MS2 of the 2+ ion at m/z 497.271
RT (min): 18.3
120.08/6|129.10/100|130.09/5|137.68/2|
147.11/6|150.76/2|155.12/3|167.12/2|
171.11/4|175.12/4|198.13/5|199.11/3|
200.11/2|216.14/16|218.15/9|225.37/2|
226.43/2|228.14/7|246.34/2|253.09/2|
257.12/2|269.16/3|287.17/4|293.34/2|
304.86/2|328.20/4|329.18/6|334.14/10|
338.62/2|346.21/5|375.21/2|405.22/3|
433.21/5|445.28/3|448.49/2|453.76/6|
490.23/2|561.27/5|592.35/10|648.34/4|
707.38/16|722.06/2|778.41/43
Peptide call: SKADFVQAK
Conf.: 99%
Also possible: none in contention
Modifications: none | Molecular formula: C44H72N12O14 | Calculated mass: 992.5291 Da | Share of listed intensity explained: 87% | Backbone bonds with an ion: 8 of 8 | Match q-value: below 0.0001 | Precursor neutral mass: 992.527 Da | Stretches of unproven order: none
Matched peaks:
y1 147.11
y2 218.15
y3 346.21
y4 445.28
y5 592.35
y6 707.38
y7 778.41
y8(2+) 453.76
b2 216.14
b3 287.17
b6 648.34
y1-H2O 129.10
y1-NH3 130.09
y3-H2O 328.20
y3-NH3 329.18
b2-H2O 198.13
b2-NH3 199.11
b3-H2O 269.16
QA internal 200.11
VQ internal 228.14
ADF internal 334.14
FVQ internal 375.21
ADFV internal 433.21
DFVQ internal 490.23
imm(F) 120.08

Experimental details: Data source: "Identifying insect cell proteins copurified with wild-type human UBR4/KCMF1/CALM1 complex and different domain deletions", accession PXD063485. The sample under study is from Trichoplusia ni. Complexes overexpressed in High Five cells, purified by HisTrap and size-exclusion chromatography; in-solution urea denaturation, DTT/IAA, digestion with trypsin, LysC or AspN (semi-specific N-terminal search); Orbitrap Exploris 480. Digestion: trypsin. MS2 spectra: HCD, acquired on Orbitrap Exploris 480.